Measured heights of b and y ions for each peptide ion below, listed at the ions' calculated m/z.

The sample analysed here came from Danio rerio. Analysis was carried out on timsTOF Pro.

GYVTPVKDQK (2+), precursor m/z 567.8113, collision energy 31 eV
320.160 366 b3
390.198 583 y3
421.208 766 b4
518.261 999 b5
518.293 816 y4
617.329 433 b6
617.362 316 y5
714.414 899 y6
815.462 566 y7
860.451 183 b8
914.531 500 y8
988.510 350 b9

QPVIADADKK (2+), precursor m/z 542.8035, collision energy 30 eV
226.119 279 b2
275.208 313 y2
325.187 161 b3
390.235 93 y3
438.271 76 b4
461.272 559 y4
576.299 339 y5
624.335 347 b6
647.336 728 y6
695.372 93 b7
760.420 999 y7
810.399 186 b8
859.488 330 y8
938.494 466 b9
956.541 152 y9

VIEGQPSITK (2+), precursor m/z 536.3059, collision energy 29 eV
213.160 484 b2
248.160 669 y2
342.202 649 b3
361.245 515 y3
399.224 134 b4
448.277 505 y4
527.282 484 b5
545.329 999 y5
673.388 577 y6
711.367 216 b7
730.409 237 y7
824.451 134 b8
859.452 628 y8
925.499 103 b9
972.536 525 y9

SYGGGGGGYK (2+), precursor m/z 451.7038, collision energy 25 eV
251.103 48 b2
308.124 130 b3
310.176 88 y2
367.198 132 y3
424.219 121 y4
481.241 24 y5
538.262 54 y6
595.283 145 y7
652.305 999 y8
815.368 110 y9

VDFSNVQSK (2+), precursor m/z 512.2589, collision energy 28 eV
215.103 504 b2
234.145 86 y2
362.203 704 y3
461.272 380 y4
563.246 390 b5
575.315 523 y5
662.314 361 b6
662.347 999 y6
790.373 285 b7
809.415 276 y7
924.442 523 y8

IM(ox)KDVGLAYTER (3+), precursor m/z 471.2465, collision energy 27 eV
261.127 114 b2
284.640 77 y4^2+
304.162 372 y2
330.673 67 b6^2+
387.215 19 b7^2+
389.222 91 b3
405.209 612 y3
405.211 639 y7^2+
454.745 190 y8^2+
504.249 229 b4
504.265 79 b9^2+
568.273 999 y4
576.306 81 y10^2+
603.317 76 b5
619.310 74 b11^2+
639.310 913 y5
649.824 69 y11^2+
660.339 236 b6
752.394 67 y6
773.423 36 b7
809.415 126 y7
844.460 98 b8
908.484 55 y8
1023.511 50 y9

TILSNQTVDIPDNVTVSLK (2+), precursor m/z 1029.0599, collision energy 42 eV
328.223 296 b3
347.229 437 y3
415.255 81 b4
446.297 414 y4
529.298 74 b5
547.345 859 y5
646.413 444 y6
657.357 481 b6
758.404 385 b7
760.456 540 y7
857.473 999 b8
875.483 67 y8
972.500 592 b9
972.536 651 y9
1085.584 511 b10
1085.620 577 y10
1182.636 81 b11
1200.647 451 y11
1299.715 178 y12
1400.763 81 y13
1510.775 89 b14

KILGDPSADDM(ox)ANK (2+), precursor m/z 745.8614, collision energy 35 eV
242.186 375 b2
261.156 303 y2
332.193 85 y3
355.270 139 b3
412.292 206 b4
479.228 272 y4
527.319 999 b5
594.255 315 y5
709.282 61 y6
711.404 260 b7
780.319 115 y7
782.441 54 b8
867.351 291 y8
897.468 54 b9
964.404 297 y9
1012.495 54 b10
1079.431 54 y10
1136.452 254 y11
1230.567 67 b12
1249.536 54 y12
1362.621 115 y13

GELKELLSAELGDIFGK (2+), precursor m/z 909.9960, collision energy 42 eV
557.293 905 b5
636.335 509 y6
670.377 207 b6
749.419 999 y7
878.462 754 y8
1070.573 189 b10